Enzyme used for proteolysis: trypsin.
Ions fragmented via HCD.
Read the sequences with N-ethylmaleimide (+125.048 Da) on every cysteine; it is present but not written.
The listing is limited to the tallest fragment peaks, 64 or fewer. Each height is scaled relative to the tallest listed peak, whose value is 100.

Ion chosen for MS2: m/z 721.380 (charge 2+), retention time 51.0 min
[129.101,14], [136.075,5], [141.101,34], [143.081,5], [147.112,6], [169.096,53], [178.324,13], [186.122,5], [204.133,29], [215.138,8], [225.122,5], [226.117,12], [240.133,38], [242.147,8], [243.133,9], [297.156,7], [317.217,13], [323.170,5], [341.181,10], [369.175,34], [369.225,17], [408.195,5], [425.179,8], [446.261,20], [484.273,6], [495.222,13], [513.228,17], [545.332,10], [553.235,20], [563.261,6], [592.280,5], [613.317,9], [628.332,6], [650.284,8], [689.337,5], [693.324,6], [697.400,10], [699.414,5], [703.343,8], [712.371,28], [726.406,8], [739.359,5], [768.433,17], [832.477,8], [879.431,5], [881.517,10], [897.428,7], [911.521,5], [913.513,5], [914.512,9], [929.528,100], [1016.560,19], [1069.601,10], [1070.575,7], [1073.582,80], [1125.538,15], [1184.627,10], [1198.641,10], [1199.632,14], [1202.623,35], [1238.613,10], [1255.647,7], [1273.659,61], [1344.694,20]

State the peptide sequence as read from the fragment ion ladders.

The precursor is at m/z 721.380, its charge is 2+, and its neutral mass is 1440.745 Da.

We read the y series from the C-terminus, starting from water plus a proton (19.018):
y1 147.112: +128.094 = K
y2 204.133: +57.021 = G
y3 317.217: +113.084 = L/I
y4 446.261: +129.044 = E
y5 545.332: +99.071 = V
y? 832.477: +287.145 = possibly M + R, or T + W (order not shown)
y? 929.528: +97.051 = P
y? 1016.560: +87.032 = S
y? 1073.582: +57.022 = G
y? 1202.623: +129.041 = E
y? 1273.659: +71.036 = A
y? 1344.694: +71.035 = A
Going from the last y ion to the whole peptide (MH+): 97.06 = P

b ions: N-terminus first, starting mass one proton (1.007):
b2 169.096: +168.089 = possibly A + P (order not shown)
b3 240.133: +71.037 = A
b4 369.175: +129.042 = E
b6 513.228: +144.053 = possibly G + S (order not shown)
b? 897.428: +384.200 = a gap, not read here
b? 1125.538: +228.110 = possibly D + L/I, or E + V, or M + P (order not shown)
b? 1238.613: +113.075 = L/I
Between the last b ion and the whole peptide (MH+ - H2O): 185.13 = possibly G + K (order not shown)

These singly charged ions give only part of the sequence: PAAEGSP<287.145>VELGK. L = Leu or Ile.

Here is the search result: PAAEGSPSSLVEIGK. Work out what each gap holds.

Gap 287.145 -> SSL (287.148)
Its calculated mass is 1440.746 Da, and the precursor gives 1440.745.

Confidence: almost certain, 99%
Ion assignments: 147.112 [y1] | 204.133 [y2] | 317.217 [y3] | 446.261 [y4] | 545.332 [y5] | 832.477 [y8] | 929.528 [y9] | 1016.560 [y10] | 1073.582 [y11] | 1202.623 [y12] | 1273.659 [y13] | 1344.694 [y14] | 169.096 [b2] | 240.133 [b3] | 369.175 [b4] | 513.228 [b6] | 897.428 [b10] | 1125.538 [b12] | 1238.613 [b13] | 129.101 [y1-H2O] | 186.122 [y2-H2O] | 911.521 [y9-H2O] | 1255.647 [y13-H2O] | 628.332 [y13-H2O²⁺] | 495.222 [b6-H2O] | 141.101 [a2] | 341.181 [a4] | 712.371 [parent-H2O²⁺] | 143.081 [int AA] | 215.138 [int EI-CO] | 225.122 [int EI-H2O] | 243.133 [int EI] | 484.273 [int PSSLV] | 613.317 [int PSSLVE]